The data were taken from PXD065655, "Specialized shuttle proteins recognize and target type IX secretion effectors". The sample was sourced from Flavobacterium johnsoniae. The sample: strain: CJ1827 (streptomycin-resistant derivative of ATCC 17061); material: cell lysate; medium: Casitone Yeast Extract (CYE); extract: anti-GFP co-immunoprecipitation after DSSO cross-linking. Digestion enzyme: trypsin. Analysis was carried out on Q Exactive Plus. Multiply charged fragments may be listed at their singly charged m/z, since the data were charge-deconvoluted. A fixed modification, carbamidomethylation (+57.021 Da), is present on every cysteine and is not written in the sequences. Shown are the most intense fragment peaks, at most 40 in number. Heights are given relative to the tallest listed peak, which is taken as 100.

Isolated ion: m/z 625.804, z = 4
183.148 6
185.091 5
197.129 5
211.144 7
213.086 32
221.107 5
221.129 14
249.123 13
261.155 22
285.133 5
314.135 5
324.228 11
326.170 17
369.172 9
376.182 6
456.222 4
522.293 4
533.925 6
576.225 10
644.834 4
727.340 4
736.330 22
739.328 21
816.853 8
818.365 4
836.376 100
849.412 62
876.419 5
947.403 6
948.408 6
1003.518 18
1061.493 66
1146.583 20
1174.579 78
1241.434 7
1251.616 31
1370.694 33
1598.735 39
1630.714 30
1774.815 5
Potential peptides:
  FHHQWLPDLITFEPDTFDNK	0.90
Molecular formula: C118H162N28O33; Bonds covered: 9 of 19; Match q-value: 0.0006; Organism: Flavobacterium johnsoniae; Observed mass: 2499.187 Da; Residues the ladder does not order: F1-H2, H3-W5, P7-D8, I10-E13, D15-F17, N19-K20
Fragment assignments:
m/z 836.376: y7
m/z 1174.579: b9
m/z 1061.493: b8
m/z 849.412: b6
m/z 1370.694: b11-18
m/z 213.086: internal PD
m/z 261.155: y2
m/z 736.330: b5
m/z 739.328: y6
m/z 1146.583: a9
m/z 326.170: internal LPD
m/z 221.129: internal TF-28
m/z 249.123: internal TF
m/z 576.225: internal PDTFD
m/z 211.144: internal LP
m/z 948.408: y8-18 M+1
m/z 947.403: y8-18
m/z 376.182: y3
m/z 183.148: internal LP-28
m/z 285.133: b2
m/z 185.091: internal PD-28
m/z 314.135: internal PDT
m/z 818.365: y7-18